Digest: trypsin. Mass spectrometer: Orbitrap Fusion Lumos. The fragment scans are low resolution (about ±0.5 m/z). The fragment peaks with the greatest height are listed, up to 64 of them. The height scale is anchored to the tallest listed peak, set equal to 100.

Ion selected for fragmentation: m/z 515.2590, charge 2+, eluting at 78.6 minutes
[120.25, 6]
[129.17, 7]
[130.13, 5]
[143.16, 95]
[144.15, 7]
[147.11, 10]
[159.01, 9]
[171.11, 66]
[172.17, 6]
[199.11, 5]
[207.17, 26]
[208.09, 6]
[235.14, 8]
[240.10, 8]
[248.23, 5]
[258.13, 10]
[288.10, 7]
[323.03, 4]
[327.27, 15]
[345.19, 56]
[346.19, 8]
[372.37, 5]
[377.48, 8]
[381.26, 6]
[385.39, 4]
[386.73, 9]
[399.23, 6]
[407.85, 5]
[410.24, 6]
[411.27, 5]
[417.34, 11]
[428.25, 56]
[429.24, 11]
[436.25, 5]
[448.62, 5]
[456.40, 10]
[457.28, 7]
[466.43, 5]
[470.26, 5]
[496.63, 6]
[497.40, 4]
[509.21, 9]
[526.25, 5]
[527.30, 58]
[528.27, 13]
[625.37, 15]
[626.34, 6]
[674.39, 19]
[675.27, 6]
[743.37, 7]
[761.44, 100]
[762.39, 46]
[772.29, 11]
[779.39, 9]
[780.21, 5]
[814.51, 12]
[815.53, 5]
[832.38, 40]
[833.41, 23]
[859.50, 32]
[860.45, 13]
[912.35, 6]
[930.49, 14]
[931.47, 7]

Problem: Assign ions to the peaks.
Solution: y1-H2O 129.17, a2 143.16, y1 147.11, b2 171.11, b3-H2O 240.10, y2 248.23, b3 258.13, y3-H2O 327.27, y3 345.19, y7-H3PO4²⁺ 381.26, y6²⁺ 386.73, y4-H3PO4 428.25, y4-H3PO4 M+1 429.24, y4-NH3 509.21, y4 526.25, y5-H3PO4 527.30, y5-H3PO4 M+1 528.27, y5 625.37, y5 M+1 626.34, y6-H3PO4 674.39, y6-H3PO4 M+1 675.27, y7-H3PO4 761.44, y7-H3PO4 M+1 762.39, y6 772.29, y8-H3PO4 832.38, y8-H3PO4 M+1 833.41, y7 859.50, y7 M+1 860.45, y8-H2O 912.35, y8 930.49, y8 M+1 931.47

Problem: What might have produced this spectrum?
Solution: VASFVT(ph)PTK (prob. 99%)

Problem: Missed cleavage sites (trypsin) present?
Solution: Zero missed sites.

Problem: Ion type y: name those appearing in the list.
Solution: y1, y2, y3, y4, y5, y6, y7 and y8.